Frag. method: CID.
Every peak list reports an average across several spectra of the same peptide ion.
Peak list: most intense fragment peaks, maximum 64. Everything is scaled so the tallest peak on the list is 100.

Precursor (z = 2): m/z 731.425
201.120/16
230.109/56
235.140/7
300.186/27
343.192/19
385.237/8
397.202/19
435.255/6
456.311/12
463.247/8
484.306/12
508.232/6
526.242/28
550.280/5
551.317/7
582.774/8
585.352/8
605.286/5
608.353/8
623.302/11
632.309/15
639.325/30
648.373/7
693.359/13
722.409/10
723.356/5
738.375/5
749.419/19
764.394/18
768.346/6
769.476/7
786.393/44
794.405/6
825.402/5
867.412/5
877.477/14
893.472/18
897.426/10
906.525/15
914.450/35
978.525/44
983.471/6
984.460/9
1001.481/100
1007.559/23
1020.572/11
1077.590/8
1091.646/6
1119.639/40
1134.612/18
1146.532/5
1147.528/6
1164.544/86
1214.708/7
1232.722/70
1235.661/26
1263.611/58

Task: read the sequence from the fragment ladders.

Given a precursor m/z of 731.425 and a charge of 2+, the neutral mass equals 1460.835 Da.

The y series is read from the C-terminus and starts from water plus a proton (19.018):
y2 230.109: +211.091 = a gap that fits N + P (order open)
y3 343.192: +113.083 = L/I
y ion 693.359: +350.167 = unidentified residues
y ion 764.394: +71.035 = A
y ion 877.477: +113.083 = L/I
y ion 978.525: +101.048 = T
y ion 1077.590: +99.065 = V
y ion 1134.612: +57.022 = G
y ion 1235.661: +101.049 = T
Beyond the last y ion, up to the whole peptide (MH+): 226.18 = a gap consistent with L/I + L/I

b-ion ladder, read starting at the N-terminus, from a single proton (1.007):
b ion 385.237: +384.230 = unidentified residues
b ion 484.306: +99.069 = V
b ion 585.352: +101.046 = T
b ion 769.476: +184.124 = a gap that fits A + L/I (order open)
b ion 906.525: +137.049 = H
b ion 1020.572: +114.047 = a gap consistent with N, or G + G
b ion 1119.639: +99.067 = V
b ion 1232.722: +113.083 = L/I
From: last b ion; to: whole peptide (MH+ - H2O); difference: 211.11 = a gap that fits N + P (order open)

The steps fix <gap 226.18>TGVTLAH<gap 114.047>VL<gap 211.091>, where a mass stands for residues that they leave open. Any L could be I.

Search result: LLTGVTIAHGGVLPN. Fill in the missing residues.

Gap 226.18 -> LL (226.168)
Gap 114.047 -> GG (114.043)
Gap 211.091 -> PN (211.096)
Its calculated mass is 1460.835 Da, and the precursor gives 1460.835.

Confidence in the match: very strong
Interpreted peaks: {"230.11": "y(2)", "343.19": "y(3)", "693.36": "y(7)", "764.39": "y(8)", "877.48": "y(9)", "978.53": "y(10)", "1077.59": "y(11)", "1134.61": "y(12)", "1235.66": "y(13)", "385.24": "b(4)", "484.31": "b(5)", "585.35": "b(6)", "769.48": "b(8)", "906.53": "b(9)", "1020.57": "b(11)", "1119.64": "b(12)", "1232.72": "b(13)", "551.32": "b(12)-H2O 2+", "1214.71": "b(13)-H2O", "456.31": "a(5)", "1091.65": "a(12)", "722.41": "p-H2O 2+"}